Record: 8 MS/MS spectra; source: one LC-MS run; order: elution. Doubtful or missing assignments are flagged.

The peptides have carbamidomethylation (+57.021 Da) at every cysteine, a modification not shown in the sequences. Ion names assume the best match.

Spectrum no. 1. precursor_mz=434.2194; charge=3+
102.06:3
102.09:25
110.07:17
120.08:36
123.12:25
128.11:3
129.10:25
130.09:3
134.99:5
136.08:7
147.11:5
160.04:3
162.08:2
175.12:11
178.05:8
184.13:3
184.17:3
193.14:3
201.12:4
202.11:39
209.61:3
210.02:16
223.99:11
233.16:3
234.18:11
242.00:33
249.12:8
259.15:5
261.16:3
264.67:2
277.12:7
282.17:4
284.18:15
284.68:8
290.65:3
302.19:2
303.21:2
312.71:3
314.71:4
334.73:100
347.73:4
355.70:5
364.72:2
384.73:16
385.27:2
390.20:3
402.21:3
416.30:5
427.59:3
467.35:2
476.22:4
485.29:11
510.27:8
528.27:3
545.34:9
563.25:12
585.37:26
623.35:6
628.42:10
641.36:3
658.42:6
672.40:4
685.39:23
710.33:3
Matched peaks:
ion	m/z
y1 +R	175.12
y3 +WD	476.22
y4 +S	563.25
y5 +F	710.33
immonium H	110.07
immonium F	120.08
Rank 1: HKPDLFSWDR
Probability: 90%
PTMs: none; Molecular formula: C60H85N17O16; Calculated mass: 1299.6360 Da; Precursor error: +0.3 ppm; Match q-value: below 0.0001; Order not fixed by the main ion series: H1-L5, W8-D9

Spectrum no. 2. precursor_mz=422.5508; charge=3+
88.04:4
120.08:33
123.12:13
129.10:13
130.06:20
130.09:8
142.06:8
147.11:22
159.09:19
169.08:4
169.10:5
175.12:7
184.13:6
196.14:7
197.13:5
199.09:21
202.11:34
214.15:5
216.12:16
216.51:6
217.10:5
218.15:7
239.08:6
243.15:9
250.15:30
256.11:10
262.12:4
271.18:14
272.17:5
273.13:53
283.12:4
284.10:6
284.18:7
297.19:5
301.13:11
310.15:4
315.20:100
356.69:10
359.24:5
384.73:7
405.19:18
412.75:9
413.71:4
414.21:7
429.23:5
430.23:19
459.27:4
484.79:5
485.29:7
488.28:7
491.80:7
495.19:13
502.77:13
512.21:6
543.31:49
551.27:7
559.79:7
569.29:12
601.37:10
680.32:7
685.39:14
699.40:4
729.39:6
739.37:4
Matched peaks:
ion	m/z
y1 +R	175.12
y2 +P	272.17
y4^2+ +LR	271.18
y7^2+ +NSD	429.23
y8^2+ +F	502.77
y9^2+ +N	559.79
b2 +FN	262.12
y9-NH3^2+	551.27
immonium D	88.04
immonium F	120.08
Rank 1: FNFNSDLRPR
Probability: 90%
PTMs: none; Molecular formula: C56H84N18O16; Calculated mass: 1264.6313 Da; Precursor error: -0.6 ppm; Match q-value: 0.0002; Protein's organism: Mus musculus; Order not fixed by the main ion series: N4-D6, L7-R8
Probably mixed in: NWLDPAK (2+), giving y1 147.11, y2 218.15, b2 301.13, y3 315.20, b3 414.21, y4 430.23, y5 543.31, y6 729.39

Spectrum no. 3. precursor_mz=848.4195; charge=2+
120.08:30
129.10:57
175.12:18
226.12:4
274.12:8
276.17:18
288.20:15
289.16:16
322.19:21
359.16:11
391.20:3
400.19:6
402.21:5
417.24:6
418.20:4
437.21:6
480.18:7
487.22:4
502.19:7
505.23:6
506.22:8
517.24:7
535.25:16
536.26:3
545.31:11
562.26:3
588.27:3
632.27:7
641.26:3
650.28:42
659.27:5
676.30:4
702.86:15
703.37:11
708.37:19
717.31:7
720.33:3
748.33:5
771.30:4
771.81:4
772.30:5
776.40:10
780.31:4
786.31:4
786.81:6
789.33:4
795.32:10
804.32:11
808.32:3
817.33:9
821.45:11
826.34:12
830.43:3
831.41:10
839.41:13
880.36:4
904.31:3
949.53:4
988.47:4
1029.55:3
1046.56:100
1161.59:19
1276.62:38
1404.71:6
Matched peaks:
ion	m/z
y1 +R	175.12
y2 +I	288.20
y3 +E	417.24
y4 +Q	545.31
y5 +Y	708.37
y6 +L	821.45
y8 +PQ	1046.56
y9 +D	1161.59
y10 +D	1276.62
y11 +K	1404.71
y11^2+	702.86
y12^2+ +F	776.40
b5	535.25
b6 +D	650.28
b9 +PQL	988.47
b3-H2O	274.12
b4-H2O	402.21
b5-H2O	517.24
b6-H2O	632.27
precursor-H2O^2+	839.41
internal-PQ	226.12
internal-FK	276.17
internal-KDD	359.16
internal-FKD	391.20
internal-FKDD	506.22
immonium F	120.08
Rank 1: GSFKDDPQLYQEIR
Probability: 99%
PTMs: none; Molecular formula: C75H114N20O25; Calculated mass: 1694.8264 Da; Precursor error: -1.2 ppm; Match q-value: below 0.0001; Protein's organism: Mus musculus; Order not fixed by the main ion series: G1-S2, P7-Q8

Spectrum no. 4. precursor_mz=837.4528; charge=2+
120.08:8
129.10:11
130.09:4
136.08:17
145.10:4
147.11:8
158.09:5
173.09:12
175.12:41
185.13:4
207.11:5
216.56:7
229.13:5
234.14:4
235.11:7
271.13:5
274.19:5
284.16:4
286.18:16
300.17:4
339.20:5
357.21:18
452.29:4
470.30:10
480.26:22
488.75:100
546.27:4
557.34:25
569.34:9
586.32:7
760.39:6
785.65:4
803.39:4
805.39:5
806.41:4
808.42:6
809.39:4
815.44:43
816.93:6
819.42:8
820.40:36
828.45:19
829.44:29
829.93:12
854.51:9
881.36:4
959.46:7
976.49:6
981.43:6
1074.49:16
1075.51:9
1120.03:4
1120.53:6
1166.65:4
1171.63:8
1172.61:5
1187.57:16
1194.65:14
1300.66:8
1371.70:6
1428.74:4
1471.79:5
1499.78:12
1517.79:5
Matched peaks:
ion	m/z
y1 +R	175.12
y4 +YAA	480.26
y7 +PNE	820.40
y8 +R	976.49
y8^2+	488.75
y9^2+ +D	546.27
b2 +TA	173.09
b3 +L	286.18
b4 +A	357.21
b5 +L	470.30
b8 +LDR	854.51
b11 +PNE	1194.65
b13 +YA	1428.74
b14 +A	1499.78
y1-NH3	158.09
y2-NH3	229.13
y3-NH3	300.17
y8-NH3	959.46
y9-NH3	1074.49
y10-NH3	1187.57
y11-NH3	1300.66
y12-NH3	1371.70
b4-H2O	339.20
b5-H2O	452.29
a2	145.10
a11	1166.65
a14	1471.79
precursor-H2O^2+	828.45
internal-AL	185.13
internal-YA-CO	207.11
internal-YA	235.11
immonium Y	136.08
Rank 1: TALALLDRPNEYAAR
Probability: 99%
PTMs: none; Molecular formula: C73H120N22O23; Calculated mass: 1672.8897 Da; Precursor error: +0.8 ppm; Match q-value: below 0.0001; Protein's organism: Mus musculus; Order not fixed by the main ion series: T1-A2, P9-E11, Y12-A13

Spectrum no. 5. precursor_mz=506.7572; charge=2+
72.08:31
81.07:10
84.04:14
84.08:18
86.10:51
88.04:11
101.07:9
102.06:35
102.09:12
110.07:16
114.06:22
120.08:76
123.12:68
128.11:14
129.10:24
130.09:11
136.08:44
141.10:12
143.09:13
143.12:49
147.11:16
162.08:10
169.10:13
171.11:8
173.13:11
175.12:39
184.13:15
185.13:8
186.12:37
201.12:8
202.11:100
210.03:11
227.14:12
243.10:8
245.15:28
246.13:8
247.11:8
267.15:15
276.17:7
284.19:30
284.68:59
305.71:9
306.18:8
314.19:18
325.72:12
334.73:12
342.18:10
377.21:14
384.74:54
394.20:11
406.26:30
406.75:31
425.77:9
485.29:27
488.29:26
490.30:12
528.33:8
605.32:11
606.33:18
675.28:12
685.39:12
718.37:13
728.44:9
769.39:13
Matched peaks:
ion	m/z
y1 +R	175.12
y4 +LEA	488.29
y6 +TE	718.37
a2	267.15
immonium E-H2O	84.04
immonium L/I	86.10
immonium E	102.06
immonium F	120.08
Rank 1: FFTELEAR
Probability: 90%
PTMs: none; Molecular formula: C47H69N11O14; Calculated mass: 1011.5025 Da; Precursor error: -2.7 ppm; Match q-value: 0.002; Protein's organism: Mus musculus; Order not fixed by the main ion series: T3-E4, L5-A7

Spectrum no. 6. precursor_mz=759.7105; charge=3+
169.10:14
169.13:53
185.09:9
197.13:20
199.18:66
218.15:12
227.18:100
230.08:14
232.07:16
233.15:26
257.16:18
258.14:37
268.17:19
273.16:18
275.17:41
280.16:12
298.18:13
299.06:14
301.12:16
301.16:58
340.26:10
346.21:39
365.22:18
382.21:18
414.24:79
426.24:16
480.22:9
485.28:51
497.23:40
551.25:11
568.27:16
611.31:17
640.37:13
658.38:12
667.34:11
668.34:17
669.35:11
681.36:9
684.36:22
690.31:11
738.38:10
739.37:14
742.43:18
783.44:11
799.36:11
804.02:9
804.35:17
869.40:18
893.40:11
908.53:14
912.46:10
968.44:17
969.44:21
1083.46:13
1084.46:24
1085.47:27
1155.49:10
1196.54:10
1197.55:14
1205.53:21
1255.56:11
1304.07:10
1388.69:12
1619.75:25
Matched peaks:
ion	m/z
y2 +TL	233.15
y6	658.38
b2 +AC	232.07
b14	1619.75
y6-H2O	640.37
Rank 1: ACESFLLDNRNDLAPSLQTL
Probability: 60%
Other contenders: other (prob. 40%)

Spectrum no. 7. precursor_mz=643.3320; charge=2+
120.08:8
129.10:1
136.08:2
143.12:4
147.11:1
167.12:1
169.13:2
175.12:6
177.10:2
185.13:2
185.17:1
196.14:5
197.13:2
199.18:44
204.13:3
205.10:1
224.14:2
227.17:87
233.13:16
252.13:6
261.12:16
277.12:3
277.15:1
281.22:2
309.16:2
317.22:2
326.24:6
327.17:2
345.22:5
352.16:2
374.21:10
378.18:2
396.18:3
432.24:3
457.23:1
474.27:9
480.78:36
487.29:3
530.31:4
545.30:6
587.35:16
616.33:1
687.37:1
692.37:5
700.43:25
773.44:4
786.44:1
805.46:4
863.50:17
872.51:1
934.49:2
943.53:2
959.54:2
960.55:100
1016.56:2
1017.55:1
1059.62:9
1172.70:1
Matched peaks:
ion	m/z
y1 +R	175.12
y5	545.30
y6 +F	692.37
y7 +L	805.46
y8 +E	934.49
b2 +GF	205.10
b3 +F	352.16
a2	177.10
immonium F	120.08
Rank 1: GFFELFPSVSR
Probability: 90%
PTMs: none; Molecular formula: C62H88N14O16; Calculated mass: 1284.6503 Da; Precursor error: -0.6 ppm; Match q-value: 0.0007; Order not fixed by the main ion series: G1-F2, P7-S10

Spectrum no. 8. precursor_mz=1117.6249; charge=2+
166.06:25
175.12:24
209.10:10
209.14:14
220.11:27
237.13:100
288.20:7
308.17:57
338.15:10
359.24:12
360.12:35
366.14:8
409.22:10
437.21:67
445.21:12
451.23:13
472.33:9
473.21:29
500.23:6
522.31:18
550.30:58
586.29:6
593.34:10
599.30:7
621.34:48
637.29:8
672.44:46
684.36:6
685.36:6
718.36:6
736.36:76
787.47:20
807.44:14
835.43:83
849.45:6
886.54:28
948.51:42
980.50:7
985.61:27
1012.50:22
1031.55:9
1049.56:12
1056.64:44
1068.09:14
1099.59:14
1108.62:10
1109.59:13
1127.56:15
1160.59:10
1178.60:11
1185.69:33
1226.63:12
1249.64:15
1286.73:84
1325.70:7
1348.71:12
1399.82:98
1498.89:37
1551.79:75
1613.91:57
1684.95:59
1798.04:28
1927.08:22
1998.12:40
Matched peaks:
ion	m/z
y1 +R	175.12
y2 +I	288.20
y3 +A	359.24
y6 +SIL	672.44
y7 +D	787.47
y8 +V	886.54
y9 +V	985.61
y10 +A	1056.64
y11 +E	1185.69
y11^2+	593.34
y12 +T	1286.73
y13 +L	1399.82
y14 +V	1498.89
y15 +D	1613.91
y16 +A	1684.95
y17 +L	1798.04
y18 +E	1927.08
y19 +A	1998.12
y20^2+ +H	1068.09
b2 +VH	237.13
b3 +A	308.17
b4 +E	437.21
b5 +L	550.30
b6 +A	621.34
b7 +D	736.36
b8 +V	835.43
b9 +L	948.51
b10 +T	1049.56
b11 +E	1178.60
b12 +A	1249.64
b13 +V	1348.71
b10-H2O	1031.55
b11-H2O	1160.59
a2	209.14
a4	409.22
a8	807.44
precursor-H2O^2+	1108.62
internal-HA	209.10
internal-HAE	338.15
internal-HAEL	451.23
Rank 1: VHAELADVLTEAVVDSILAIR
Probability: 99%
PTMs: none; Molecular formula: C99H168N26O32; Calculated mass: 2233.2318 Da; Precursor error: +1.5 ppm; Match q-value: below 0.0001; Protein's organism: Mus musculus; Order not fixed by the main ion series: S16-L18
Probably mixed in: LVPDM[+15.9949]IPEVVSEQVSSYLSK (2+), giving y6 684.36, b6 685.36, b10 1109.59, y10 1127.56, y11 1226.63, y14 1551.79

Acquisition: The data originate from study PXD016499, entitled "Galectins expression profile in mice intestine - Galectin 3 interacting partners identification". Source species: Mus musculus. Sample details: strain: C57BL/6; material: jejunum enterocytes. Digestion of the proteins employed trypsin. Fragmentation was done with HCD.